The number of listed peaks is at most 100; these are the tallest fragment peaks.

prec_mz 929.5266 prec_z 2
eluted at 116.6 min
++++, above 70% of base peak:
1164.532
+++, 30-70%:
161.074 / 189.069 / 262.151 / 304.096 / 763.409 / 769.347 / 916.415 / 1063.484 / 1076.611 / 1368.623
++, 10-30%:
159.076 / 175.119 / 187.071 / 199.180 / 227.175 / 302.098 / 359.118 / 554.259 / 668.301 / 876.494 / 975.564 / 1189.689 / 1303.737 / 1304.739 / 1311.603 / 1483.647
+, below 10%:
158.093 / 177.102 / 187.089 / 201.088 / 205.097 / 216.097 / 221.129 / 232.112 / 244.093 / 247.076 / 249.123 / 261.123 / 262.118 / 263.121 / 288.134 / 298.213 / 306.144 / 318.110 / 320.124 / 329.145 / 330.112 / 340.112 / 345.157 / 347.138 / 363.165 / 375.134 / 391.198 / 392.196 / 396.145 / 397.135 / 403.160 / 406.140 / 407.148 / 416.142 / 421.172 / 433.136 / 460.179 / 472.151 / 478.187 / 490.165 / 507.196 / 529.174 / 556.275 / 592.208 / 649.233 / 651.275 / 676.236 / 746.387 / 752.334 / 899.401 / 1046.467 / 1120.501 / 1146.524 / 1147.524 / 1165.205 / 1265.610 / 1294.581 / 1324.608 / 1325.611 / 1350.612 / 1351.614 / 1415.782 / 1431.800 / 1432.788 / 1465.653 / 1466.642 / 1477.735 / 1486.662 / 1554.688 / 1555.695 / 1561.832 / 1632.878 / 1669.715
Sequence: LLAEQNLTVLPGSYLAR
Confidence: 99%
Mass error: +1.4 ppm; Matched intensity: 20%; Protein: Probable succinyldiaminopimelate aminotransferase protein (dapC, Q1LNG9); Location: 356-372; Species: Cupriavidus metallidurans; Observed mass: 1857.039 Da
Ion assignments: y1-NH3 = 158.093 | y1 = 175.119 | a2 = 199.180 | b2 = 227.175 | b3 = 298.213 | y7-NH3 = 746.387 | y7 = 763.409 | y8 = 876.494 | y9 = 975.564 | y10 = 1076.611 | y11 = 1189.689 | y12 = 1303.737 | y12 isotope = 1304.739 | y13 = 1431.800
Looks chimeric with: GMDADGFTFFTNYESR, 2+, precursor 929.39. Ions: b2 = 189.069 | y2 = 262.151 | b3 = 304.096 | b4 = 375.134 | y4 = 554.259 | y5 = 668.301 | y6 = 769.347 | y7 = 916.415 | y8 = 1063.484 | y9 = 1164.532 | y10 = 1311.603 | y11 = 1368.623 | y12 = 1483.647 | y13 = 1554.688 | y14 = 1669.715

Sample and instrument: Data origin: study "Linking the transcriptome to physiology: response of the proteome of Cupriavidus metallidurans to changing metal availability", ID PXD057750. Organism: Cupriavidus metallidurans CH34. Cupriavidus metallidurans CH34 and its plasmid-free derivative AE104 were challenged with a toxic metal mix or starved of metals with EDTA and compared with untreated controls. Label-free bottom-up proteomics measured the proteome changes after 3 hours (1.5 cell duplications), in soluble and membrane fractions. Sample conditions: medium: Tris-buffered mineral salt medium with sodium gluconate. Cleaved with trypsin. Peptides were fragmented with HCD and the spectra were recorded on Orbitrap Exploris 480.